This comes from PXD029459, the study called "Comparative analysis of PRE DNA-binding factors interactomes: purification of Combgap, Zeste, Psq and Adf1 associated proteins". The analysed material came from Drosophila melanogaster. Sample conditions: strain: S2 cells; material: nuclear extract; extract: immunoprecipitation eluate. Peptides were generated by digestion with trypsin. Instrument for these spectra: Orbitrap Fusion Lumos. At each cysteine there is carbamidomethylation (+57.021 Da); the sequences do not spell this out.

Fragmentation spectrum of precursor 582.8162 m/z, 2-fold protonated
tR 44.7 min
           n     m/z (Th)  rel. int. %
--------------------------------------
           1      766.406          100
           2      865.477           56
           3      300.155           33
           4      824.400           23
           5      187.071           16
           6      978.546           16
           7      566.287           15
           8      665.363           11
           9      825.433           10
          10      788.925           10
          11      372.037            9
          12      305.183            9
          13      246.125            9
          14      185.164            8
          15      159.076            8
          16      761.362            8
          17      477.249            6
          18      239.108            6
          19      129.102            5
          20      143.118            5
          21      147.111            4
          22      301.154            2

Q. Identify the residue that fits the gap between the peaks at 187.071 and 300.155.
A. A gap of 113.084 fits leucine or isoleucine (L/I), residue mass 113.084.

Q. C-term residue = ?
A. Lysine, K.

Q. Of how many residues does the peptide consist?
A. It contains 11 residues.

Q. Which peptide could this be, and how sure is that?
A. GELVTVNFTGK
Match confidence: high

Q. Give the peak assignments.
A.
  129.10 y1-H2O+
  147.11 y1+
  159.08 a2+
  187.07 b2+
  300.16 b3+
  305.18 y3+
  566.29 y5+
  665.36 y6+
  766.41 y7+
  865.48 y8+
  978.55 y9+